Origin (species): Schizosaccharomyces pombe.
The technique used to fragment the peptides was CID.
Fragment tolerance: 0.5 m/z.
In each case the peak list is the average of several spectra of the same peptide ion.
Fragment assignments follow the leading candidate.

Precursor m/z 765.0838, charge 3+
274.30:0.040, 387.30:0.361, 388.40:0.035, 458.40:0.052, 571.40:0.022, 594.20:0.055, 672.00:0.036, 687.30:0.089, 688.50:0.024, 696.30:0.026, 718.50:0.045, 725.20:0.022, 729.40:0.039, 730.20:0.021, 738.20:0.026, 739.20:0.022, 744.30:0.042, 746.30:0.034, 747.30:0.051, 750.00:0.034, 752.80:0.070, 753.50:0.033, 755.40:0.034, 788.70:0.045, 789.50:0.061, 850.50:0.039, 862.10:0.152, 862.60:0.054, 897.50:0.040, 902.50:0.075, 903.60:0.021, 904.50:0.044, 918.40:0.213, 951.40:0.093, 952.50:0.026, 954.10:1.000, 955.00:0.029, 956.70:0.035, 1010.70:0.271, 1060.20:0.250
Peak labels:
274.30: y2
387.30: y3
388.40: y3 isotope
458.40: y4
571.40: y5
594.20: b5
672.00: y12++
687.30: b12-H2O++
718.50: y6
789.50: y7
850.50: y15++
862.10: b15++
902.50: y8
903.60: y8 isotope
918.40: b16++
951.40: b8
952.50: b8 isotope
954.10: b17++
1010.70: b18++
1060.20: b19++
Best candidate: VAIYM[Oxidation]PM[Oxidation]IPETIIAM[Oxidation]LAIVR
Estimated probability: 90%
Formula: C104H177N23O28S3 | Monoisotopic mass: 2292.2296 Da | Share of listed intensity explained: 80% | Backbone bonds with an ion: 10 of 19 | From protein: Probable acetyl-coenzyme A synthetase (SPCC191.02c, P78773) | Residues: 145-164 | Protein's organism: Schizosaccharomyces pombe | Order taken from the database: V1-M5, P6-I8, P9-I12